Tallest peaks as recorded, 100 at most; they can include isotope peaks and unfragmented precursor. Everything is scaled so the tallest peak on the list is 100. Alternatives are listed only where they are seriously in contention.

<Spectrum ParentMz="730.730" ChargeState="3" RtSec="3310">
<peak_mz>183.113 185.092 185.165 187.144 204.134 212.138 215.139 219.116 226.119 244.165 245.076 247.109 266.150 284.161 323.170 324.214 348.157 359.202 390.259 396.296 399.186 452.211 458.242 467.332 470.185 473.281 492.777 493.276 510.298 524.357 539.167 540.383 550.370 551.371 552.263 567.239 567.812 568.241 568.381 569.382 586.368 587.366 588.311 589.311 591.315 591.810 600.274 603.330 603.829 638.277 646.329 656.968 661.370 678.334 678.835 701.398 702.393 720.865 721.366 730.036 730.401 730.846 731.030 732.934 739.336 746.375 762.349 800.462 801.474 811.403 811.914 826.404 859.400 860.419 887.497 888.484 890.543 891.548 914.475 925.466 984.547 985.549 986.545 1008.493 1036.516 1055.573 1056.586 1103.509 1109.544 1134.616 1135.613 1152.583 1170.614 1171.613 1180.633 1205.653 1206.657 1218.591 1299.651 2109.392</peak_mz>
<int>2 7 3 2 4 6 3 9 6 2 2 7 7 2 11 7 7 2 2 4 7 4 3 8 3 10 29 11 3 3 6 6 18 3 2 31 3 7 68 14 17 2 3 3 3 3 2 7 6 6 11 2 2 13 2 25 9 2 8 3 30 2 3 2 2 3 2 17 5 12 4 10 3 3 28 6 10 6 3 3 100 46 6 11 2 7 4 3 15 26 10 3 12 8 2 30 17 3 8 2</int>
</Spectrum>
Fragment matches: y4 = 473.281, y5 +I = 586.368, y6 +D = 701.398, y7 +V = 800.462, y8 +S = 887.497, y9 +P = 984.547, y9^2+ = 492.777, y10 +A = 1055.573, y11 +D = 1170.614, y12 +E = 1299.651, y15^2+ +PPQ = 811.403, y11-H2O = 1152.583, int(PSV-H2O) = 266.150, int(PSV) = 284.161, int(PPQ) = 323.170, int(PSVD) = 399.186, int(PPQE) = 452.211, int(PQED) = 470.185, int(PPQED) = 567.239, int(PPQEDA) = 638.277, y9^2+ M+1 = 493.276, int(PPQED) M+1 = 568.241, y5 M+1 = 587.366, y9 M+1 = 985.549, y9 M+2 = 986.545, y11 M+1 = 1171.613
Peptide call: (+42.01)-KILATPPQEDAPSVDIANIR
Chance of being right: 95%
Other possibilities: K(+42.01)ILATPPQEDAPSVDIANIR - 5%
These differ only in where the modification sits.
PTMs: acetylation on the N-terminus
Formula: C96H160N26O32
Calculated monoisotopic mass: 2189.1692 Da
Explained intensity: 45%
Backbone bonds with an ion: 10 of 19
Organism: Homo sapiens
Observed mass: 2189.168 Da

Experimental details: Derived from Homo sapiens. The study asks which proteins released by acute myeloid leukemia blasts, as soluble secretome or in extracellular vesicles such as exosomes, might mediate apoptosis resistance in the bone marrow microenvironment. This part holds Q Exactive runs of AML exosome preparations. Sample details: material: exosomes (extracellular vesicles) from AML blasts; clinical group: acute myeloid leukemia; method: LC-MS/MS, Q Exactive. Proteins were digested with trypsin. Fragmentation mode: HCD.